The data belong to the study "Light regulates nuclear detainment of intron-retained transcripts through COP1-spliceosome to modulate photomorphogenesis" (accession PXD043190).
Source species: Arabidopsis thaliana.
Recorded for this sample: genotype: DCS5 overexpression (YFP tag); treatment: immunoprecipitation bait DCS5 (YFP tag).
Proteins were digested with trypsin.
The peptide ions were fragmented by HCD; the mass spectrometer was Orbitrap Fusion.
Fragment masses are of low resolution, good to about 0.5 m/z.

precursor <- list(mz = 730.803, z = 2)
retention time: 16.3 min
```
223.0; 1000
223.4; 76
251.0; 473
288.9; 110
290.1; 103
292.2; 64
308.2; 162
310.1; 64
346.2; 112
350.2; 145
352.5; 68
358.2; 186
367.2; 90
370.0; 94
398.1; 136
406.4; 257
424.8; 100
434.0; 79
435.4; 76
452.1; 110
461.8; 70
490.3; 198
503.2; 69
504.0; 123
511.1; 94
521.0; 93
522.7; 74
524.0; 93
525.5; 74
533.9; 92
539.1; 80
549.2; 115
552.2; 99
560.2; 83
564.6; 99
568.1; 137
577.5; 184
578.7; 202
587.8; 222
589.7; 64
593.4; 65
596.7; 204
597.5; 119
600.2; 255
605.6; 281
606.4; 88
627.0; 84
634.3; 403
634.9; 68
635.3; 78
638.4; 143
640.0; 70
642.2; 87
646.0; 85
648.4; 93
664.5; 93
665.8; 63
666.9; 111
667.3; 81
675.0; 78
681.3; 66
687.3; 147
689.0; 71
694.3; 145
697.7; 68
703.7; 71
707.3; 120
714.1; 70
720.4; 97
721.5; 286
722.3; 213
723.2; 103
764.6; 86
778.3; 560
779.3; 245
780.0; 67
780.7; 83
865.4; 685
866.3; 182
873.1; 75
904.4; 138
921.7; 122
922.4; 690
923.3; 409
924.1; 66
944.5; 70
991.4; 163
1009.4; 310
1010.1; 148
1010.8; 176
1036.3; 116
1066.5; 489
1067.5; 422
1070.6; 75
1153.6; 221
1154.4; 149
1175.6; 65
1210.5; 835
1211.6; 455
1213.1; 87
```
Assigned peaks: 346.2 y3 +GNR, 490.3 y5 +GS, 634.3 y7 +GS, 721.5 y8 +S, 778.3 y9 +G, 865.4 y10 +S, 922.4 y11 +G, 461.8 y11(2+), 1009.4 y12 +S, 1066.5 y13 +G, 533.9 y13(2+), 1153.6 y14 +S, 1210.5 y15 +G, 687.3 y16(2+) +Y, 251.0 b2 +SY, 308.2 b3 +G, 452.1 b5 +SG, 539.1 b6 +S, 560.2 y6-NH3, 904.4 y11-H2O, 991.4 y12-H2O, 434.0 b5-H2O, 223.0 a2, 367.2 a4, 511.1 a6, 577.5 y6 or y14(2+), 779.3 y9+i, 923.3 y11+i, 1211.6 y15+i
Sequence: SYGSGSGSGSGSGSGNR [99%]
Theoretical neutral mass: 1459.5924 Da | Matched intensity: 52% | Cleavages seen: 12 of 16 | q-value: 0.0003 | Order not shown by the fragments: G11-S12, G13-S14, G15-R17